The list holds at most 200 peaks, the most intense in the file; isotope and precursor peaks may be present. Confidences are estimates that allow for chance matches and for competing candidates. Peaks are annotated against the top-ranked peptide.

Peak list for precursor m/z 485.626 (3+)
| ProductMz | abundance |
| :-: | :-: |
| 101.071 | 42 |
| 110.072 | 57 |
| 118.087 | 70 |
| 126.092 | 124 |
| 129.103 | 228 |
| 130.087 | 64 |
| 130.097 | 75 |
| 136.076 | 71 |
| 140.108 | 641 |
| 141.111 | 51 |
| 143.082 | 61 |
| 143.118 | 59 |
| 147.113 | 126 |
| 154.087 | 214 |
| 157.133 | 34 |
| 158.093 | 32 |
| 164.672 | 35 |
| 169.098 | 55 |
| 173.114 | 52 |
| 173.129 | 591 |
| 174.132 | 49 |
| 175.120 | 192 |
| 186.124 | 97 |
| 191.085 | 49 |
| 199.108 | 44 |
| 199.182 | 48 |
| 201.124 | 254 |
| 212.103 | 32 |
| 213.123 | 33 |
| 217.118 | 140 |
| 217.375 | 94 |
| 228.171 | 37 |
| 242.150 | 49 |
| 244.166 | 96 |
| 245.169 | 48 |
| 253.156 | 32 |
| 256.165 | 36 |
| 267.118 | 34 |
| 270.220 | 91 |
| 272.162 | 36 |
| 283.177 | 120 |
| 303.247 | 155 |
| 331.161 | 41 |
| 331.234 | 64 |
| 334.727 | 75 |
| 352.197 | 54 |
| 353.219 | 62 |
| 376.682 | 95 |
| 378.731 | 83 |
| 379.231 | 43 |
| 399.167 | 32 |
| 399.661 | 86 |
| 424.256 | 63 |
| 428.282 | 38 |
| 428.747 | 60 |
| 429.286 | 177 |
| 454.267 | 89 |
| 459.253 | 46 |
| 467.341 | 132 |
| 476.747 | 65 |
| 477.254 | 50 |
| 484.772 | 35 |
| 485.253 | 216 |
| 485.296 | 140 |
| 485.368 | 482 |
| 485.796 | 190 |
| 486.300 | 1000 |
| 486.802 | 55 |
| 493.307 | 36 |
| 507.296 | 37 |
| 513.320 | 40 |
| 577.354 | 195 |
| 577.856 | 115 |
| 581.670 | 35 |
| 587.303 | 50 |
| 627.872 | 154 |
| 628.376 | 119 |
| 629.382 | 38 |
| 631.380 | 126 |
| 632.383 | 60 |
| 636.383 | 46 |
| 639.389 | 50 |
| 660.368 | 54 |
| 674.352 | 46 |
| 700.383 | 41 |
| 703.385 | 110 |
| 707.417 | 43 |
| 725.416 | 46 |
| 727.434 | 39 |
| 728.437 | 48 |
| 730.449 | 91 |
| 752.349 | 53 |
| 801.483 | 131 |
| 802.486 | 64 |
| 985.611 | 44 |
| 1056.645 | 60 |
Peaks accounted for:
y(1)-H2O	129.103
y(1)-NH3	130.087
y(1)	147.113
a(2)	173.129
a(2) isotope	174.132
b(2)	201.124
internal AVT	272.162
internal PGK	283.177
internal PAK[+56.0262]	353.219
internal PAK[+56.0262]A	424.256
y(4)	429.286
b(9)-H2O²⁺	454.267
y(9)²⁺	493.307
y(11)²⁺	577.354
y(11)²⁺ isotope	577.856
y(12)²⁺	627.872
y(12)²⁺ isotope	628.376
y(6)	631.380
y(6) isotope	632.383
b(7)-H2O	707.417
b(7)	725.416
y(7)	730.449
y(8)	801.483
y(8) isotope	802.486
y(9)	985.611
y(10)	1056.645
Match: TVTPAK[+56.0262]AVTTPGKK - very likely
Modified residues: propionylation on K6
Elemental formula: C65H115N17O20
Calculated monoisotopic mass: 1453.8504 Da
Bond coverage: 9 of 13
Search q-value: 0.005
Protein: Nucleolin (NCL, P19338)
Neutral mass: 1453.856 Da

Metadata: Source species: Homo sapiens. Conditions of this sample: strain: U2OS; material: cells (histone gel bands from total extract). Proteolysis was carried out with trypsin. Acquisition details: instrument Q Exactive HF, fragmentation HCD.